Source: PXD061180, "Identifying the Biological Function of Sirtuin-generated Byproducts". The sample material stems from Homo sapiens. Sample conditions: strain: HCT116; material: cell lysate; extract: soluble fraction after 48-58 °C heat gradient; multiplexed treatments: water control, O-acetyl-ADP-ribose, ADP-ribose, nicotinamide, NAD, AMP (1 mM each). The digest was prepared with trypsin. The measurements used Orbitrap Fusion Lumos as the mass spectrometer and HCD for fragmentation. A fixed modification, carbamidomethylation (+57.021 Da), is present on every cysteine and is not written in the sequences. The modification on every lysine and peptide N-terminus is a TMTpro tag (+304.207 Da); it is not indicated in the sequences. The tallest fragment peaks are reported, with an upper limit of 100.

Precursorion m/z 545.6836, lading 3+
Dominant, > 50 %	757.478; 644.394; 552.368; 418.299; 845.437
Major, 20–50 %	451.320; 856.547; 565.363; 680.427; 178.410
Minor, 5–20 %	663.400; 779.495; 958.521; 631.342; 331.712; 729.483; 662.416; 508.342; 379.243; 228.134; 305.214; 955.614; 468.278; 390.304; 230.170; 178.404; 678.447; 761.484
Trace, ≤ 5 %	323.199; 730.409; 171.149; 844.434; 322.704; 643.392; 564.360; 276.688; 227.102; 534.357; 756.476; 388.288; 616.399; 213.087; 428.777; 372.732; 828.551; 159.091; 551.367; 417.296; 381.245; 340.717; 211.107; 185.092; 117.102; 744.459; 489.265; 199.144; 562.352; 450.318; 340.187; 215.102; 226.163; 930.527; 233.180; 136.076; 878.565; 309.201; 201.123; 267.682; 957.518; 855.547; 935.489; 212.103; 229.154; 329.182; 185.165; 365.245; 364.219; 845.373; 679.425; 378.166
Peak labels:
451.320 y1+
226.163 y1++
552.368 y2+
276.688 y2++
680.427 y3+
340.717 y3++
779.495 y4+
878.565 y5+
418.299 b1+
644.394 b3+
757.478 b4+
856.547 b5+
955.614 b6+
534.357 y2-H2O+
267.682 y2-H2O++
662.416 y3-H2O+
663.400 y3-NH3+
331.712 y3-H2O++
761.484 y4-H2O+
381.245 y4-H2O++
390.304 a1+
616.399 a3+
729.483 a4+
828.551 a5+
171.149 internal VV-CO
199.144 internal VV
227.102 internal PE
228.134 internal VQ
329.182 internal VQT
340.187 internal PEI
305.214 whole tag
Match: LPEIVVQTK
Confidence in the match: 99%
Runners-up: none close
Mods: only the fixed ones; Calculated monoisotopic mass: 1634.0264 Da; Mass error: +1.6 ppm; Matched intensity: 68%; Cleavages seen: 7 of 8; Protein: Probable D-lactate dehydrogenase, mitochondrial (LDHD, Q86WU2); Species: Homo sapiens; Measured neutral mass: 1634.029 Da; Order not shown by the fragments: P2-E3